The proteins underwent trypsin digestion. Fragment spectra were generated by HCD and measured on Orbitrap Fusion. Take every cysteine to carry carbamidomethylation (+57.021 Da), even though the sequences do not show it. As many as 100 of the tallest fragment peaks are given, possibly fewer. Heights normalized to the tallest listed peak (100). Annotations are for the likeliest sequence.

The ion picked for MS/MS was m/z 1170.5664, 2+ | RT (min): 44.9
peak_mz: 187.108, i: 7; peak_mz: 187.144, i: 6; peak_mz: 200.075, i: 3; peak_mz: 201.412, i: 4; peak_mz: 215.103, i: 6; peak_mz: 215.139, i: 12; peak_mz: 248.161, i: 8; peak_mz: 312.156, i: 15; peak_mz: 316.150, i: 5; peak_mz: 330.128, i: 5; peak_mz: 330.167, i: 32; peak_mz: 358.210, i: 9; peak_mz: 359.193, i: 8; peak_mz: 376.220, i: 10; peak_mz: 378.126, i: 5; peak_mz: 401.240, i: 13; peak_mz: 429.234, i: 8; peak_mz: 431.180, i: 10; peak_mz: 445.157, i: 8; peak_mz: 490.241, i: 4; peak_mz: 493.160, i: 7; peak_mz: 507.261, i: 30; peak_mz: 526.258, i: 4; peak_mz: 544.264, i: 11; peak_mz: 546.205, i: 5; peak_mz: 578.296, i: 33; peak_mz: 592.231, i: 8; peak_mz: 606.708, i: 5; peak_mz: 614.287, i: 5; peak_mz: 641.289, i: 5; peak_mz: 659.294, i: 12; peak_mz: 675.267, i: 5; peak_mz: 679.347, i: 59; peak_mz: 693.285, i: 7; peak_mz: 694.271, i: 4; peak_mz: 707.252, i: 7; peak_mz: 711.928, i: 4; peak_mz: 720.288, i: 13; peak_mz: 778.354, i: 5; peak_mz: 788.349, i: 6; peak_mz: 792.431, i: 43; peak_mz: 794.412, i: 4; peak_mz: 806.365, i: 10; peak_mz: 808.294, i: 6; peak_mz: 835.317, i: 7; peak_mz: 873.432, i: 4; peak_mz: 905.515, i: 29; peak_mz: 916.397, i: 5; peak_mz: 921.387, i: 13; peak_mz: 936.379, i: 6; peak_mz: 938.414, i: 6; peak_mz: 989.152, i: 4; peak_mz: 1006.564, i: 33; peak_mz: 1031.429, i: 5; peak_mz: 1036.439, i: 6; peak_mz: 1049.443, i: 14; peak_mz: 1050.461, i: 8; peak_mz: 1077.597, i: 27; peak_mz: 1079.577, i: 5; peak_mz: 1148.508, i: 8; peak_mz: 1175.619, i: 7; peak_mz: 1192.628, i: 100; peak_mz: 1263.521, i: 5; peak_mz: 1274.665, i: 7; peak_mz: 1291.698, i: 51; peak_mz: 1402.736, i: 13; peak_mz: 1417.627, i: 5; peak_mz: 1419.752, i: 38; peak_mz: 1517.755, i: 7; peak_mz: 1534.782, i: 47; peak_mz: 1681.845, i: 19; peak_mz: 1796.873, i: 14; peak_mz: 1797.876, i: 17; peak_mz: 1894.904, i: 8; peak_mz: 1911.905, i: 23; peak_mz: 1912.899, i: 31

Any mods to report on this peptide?
No, there is none to report.

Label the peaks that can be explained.
248.161 y2 +TK | 376.220 y3 +Q | 507.261 y4 +M | 578.296 y5 +A | 679.347 y6 +T | 792.431 y7 +L | 905.515 y8 +L | 1006.564 y9 +T | 1077.597 y10 +A | 1192.628 y11 +D | 1291.698 y12 +V | 1419.752 y13 +Q | 1534.782 y14 +D | 1681.845 y15 +F | 1796.873 y16 +D | 1911.905 y17 +D | 215.139 b2 +IT | 330.167 b3 +D | 429.234 b4 +V | 544.264 b5 +D | 659.294 b6 +D | 806.365 b7 +F | 921.387 b8 +D | 1049.443 b9 +Q | 1148.508 b10 +V | 358.210 y3-H2O | 359.193 y3-NH3 | 1274.665 y12-NH3 | 1402.736 y13-NH3 | 1517.755 y14-NH3 | 312.156 b3-H2O | 526.258 b5-H2O | 788.349 b7-H2O | 1031.429 b9-H2O | 1417.627 b13-H2O | 187.144 a2 | 401.240 a4 | 187.108 int(DV-CO) | 215.103 int(DV) | 316.150 int(TDV) | 330.128 int(DVD) | 431.180 int(TDVD) | 445.157 int(DVDD) | 493.160 int(DDFD) | 1797.876 y16 isotope | 1912.899 y17 isotope

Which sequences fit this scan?
ITDVDDFDQVDATLLTAMQTK (very strong)

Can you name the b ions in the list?
b2, b3, b4, b5, b6, b7, b8, b9 and b10.